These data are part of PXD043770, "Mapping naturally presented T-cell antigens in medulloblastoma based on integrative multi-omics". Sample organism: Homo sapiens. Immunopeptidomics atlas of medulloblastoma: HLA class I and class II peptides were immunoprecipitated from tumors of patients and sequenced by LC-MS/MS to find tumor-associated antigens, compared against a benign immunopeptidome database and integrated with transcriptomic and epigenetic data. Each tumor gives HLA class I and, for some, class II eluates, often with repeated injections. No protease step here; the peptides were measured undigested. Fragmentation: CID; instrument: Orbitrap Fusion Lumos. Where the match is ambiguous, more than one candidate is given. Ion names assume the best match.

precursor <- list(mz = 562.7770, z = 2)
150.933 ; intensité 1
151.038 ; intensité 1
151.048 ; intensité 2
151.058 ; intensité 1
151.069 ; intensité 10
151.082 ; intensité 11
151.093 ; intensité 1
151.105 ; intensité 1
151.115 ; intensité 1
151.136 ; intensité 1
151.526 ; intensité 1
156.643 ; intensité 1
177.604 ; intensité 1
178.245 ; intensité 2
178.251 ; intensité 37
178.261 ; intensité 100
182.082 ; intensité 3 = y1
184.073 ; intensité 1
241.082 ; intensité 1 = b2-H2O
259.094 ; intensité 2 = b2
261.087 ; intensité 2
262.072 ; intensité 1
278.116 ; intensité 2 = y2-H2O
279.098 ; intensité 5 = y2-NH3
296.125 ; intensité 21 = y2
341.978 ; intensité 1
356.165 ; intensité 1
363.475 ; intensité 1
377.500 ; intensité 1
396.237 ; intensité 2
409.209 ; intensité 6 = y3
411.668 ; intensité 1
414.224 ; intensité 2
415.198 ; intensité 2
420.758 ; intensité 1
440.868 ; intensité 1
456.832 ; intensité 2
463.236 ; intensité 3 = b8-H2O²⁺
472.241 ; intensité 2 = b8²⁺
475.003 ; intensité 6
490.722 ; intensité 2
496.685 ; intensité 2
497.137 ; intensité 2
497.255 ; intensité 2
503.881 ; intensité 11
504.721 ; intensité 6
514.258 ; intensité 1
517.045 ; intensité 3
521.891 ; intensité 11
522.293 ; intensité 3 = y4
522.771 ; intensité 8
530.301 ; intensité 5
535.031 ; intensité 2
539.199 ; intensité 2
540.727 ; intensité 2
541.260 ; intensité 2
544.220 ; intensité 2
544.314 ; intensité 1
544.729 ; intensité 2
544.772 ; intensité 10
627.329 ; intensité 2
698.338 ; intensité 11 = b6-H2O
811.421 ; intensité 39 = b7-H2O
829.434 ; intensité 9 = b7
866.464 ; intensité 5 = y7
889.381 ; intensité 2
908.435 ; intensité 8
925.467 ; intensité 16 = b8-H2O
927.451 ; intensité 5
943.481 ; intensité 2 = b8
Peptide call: EETDKIINY (99%)
Mods: none
Chemical formula: C49H77N11O19
Theoretical neutral mass: 1123.5397 Da
Explained intensity: 31%
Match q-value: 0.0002
Source protein: Nuclear receptor coactivator 5 (NCOA5, Q9HCD5)
Position in protein: 358-366
Precursor neutral mass: 1123.539 Da